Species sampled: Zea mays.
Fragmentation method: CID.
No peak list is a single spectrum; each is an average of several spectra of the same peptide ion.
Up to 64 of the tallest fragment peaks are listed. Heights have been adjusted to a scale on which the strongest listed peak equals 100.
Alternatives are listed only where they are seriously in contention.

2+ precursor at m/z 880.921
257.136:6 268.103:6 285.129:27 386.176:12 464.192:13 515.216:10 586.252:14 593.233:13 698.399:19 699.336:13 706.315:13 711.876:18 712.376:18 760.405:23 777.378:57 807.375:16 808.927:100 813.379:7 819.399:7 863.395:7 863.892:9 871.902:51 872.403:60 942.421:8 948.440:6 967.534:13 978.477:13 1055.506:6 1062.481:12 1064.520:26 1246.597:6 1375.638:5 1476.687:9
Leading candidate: FHTEALNELLESDDK (0.99)
PTMs: none
Calculated mass: 1759.8265 Da
Bond coverage: 11 of 14
What each peak is: {"a2": 257.136, "b2": 285.129, "b3": 386.176, "y4": 464.192, "b4": 515.216, "b5": 586.252, "y5": 593.233, "b6": 699.336, "y6": 706.315, "y14++": 807.375, "b7": 813.379, "y7": 819.399, "precursor-H2O++": 871.902, "precursor-NH3++": 872.403, "b8": 942.421, "y8": 948.440, "b9": 1055.506, "y9": 1062.481, "y11": 1246.597, "y12": 1375.638, "y13": 1476.687}